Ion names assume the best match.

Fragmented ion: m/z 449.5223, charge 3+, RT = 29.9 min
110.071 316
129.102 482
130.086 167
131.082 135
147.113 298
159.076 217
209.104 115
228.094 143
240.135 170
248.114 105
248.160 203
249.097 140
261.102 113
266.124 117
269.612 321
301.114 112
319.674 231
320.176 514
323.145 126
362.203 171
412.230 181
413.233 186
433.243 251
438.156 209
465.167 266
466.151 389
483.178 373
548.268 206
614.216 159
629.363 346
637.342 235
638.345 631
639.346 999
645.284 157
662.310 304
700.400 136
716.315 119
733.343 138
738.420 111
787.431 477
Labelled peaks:
ion	m/z
y1 +K	147.113
y2 +T	248.160
y3 +N	362.203
y4 +A	433.243
y5 +D	548.268
y6 +N	662.310
y7 +A	733.343
b2 +QH	266.124
b3 +G	323.145
b4 +C[Carbamidomethyl]	483.178
b5 +M	614.216
y1-H2O	129.102
y1-NH3	130.086
y6-NH3	645.284
y7-NH3	716.315
b2-H2O	248.114
b2-NH3	249.097
b4-H2O	465.167
b4-NH3	466.151
int AND	301.114
imm. H	110.071
ID: QHGC[Carbamidomethyl]MANDANTK (confident, 99%)
PTMs: carbamidomethylation on C4; Calculated monoisotopic mass: 1345.5503 Da; Precursor mass error: -3.9 ppm; Backbone bonds with an ion: 10 of 11; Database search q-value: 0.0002

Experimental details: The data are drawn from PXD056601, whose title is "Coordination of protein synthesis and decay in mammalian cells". Sample: Mus musculus. Enzyme used for proteolysis: trypsin. MS instrument: Orbitrap Exploris 480 | fragmentation: HCD.